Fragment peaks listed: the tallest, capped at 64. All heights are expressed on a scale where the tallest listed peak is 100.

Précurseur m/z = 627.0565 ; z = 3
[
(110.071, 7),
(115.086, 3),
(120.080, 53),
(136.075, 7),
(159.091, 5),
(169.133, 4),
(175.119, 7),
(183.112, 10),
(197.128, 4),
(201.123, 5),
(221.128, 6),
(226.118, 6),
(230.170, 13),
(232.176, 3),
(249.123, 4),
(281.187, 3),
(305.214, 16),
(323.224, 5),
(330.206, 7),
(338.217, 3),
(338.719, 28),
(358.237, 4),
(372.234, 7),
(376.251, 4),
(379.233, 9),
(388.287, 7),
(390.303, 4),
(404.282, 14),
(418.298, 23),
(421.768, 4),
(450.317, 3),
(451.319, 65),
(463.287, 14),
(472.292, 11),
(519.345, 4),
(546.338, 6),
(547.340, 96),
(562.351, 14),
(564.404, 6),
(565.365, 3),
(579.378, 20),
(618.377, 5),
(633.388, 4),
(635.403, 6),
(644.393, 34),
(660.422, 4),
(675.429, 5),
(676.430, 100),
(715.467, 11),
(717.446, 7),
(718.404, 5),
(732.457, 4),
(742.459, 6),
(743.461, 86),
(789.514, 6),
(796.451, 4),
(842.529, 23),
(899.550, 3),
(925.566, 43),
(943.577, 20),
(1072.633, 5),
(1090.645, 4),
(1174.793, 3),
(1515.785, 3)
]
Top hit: [+304.2071]-LEPVVTFLPQK[+304.2071]
Confidence: 99%
Molecular formula: C77[13C]14H149N15[15N]4O22
Calculated mass: 1878.1476 Da
Matched intensity: 77%
Bond coverage: 10 of 10
Protein: Telomerase Cajal body protein 1 (Wrap53, Q8VC51)
Residues the ladder does not order: none
Matched peaks:
y1 451.319
y2 579.378
y3 676.430
y3 2+ 338.719
y4 789.514
b1 418.298
b2 547.340
b3 644.393
b4 743.461
b5 842.529
b6 943.577
b7 1090.645
y2-NH3 562.351
y3-NH3 2+ 330.206
b6-H2O 925.566
b7-H2O 1072.633
a1 390.303
a2 519.345
a4 715.467
internal-PV-CO 169.133
internal-VT-H2O 183.112
internal-PV 197.128
internal-VT 201.123
internal-TF-CO 221.128
internal-PQ 226.118
internal-TF 249.123
imm(F) 120.080
intact tag 305.214

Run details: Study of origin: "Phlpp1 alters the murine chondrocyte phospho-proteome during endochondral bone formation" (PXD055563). The sample was obtained from Mus musculus. Digested with trypsin. For these measurements the instrument was Orbitrap Fusion Lumos.